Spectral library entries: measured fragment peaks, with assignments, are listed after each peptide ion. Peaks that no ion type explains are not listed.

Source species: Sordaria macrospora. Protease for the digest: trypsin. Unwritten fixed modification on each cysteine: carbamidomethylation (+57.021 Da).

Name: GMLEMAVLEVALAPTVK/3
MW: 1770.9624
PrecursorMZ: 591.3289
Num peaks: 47
129.102 17 y1-H2O+
143.118 98 AV-CO internal
147.113 35 y1+
157.133 97 AL-CO internal
161.074 247 a2+
171.113 51 AV internal
181.098 30 PT-H2O internal
185.128 90 AL internal
189.069 294 b2+
199.107 34 PT internal
201.123 33 TV internal
203.084 32 MA internal
213.159 39 VL internal
215.138 81 LE-CO internal
243.134 314 LE internal
246.181 118 y2+
280.165 115 PTV-H2O internal
284.197 27 AVL internal
298.173 22 PTV internal
300.156 35 EVA internal
302.151 161 b3+
314.114 25 EMA-H2O internal
332.127 69 EMA internal
341.220 28 y7-H2O++
342.203 47 VLE internal
347.228 25 y3+
369.212 36 APTV internal
374.174 103 MLE internal
403.200 26 a4+
413.184 34 b4-H2O+
413.240 32 AVLE internal
426.271 161 y4-H2O+
431.196 114 b4+
444.281 999 y4+
445.210 28 LEMA internal
497.312 33 y5-H2O+
515.317 616 y5+
628.402 732 y6+
633.270 174 b6+
699.438 845 y7+
732.338 110 b7+
798.509 338 y8+
845.424 52 b8+
927.547 222 y9+
974.455 107 b9+
1040.637 224 y10+
1139.690 41 y11+
Estimated confidence: 99%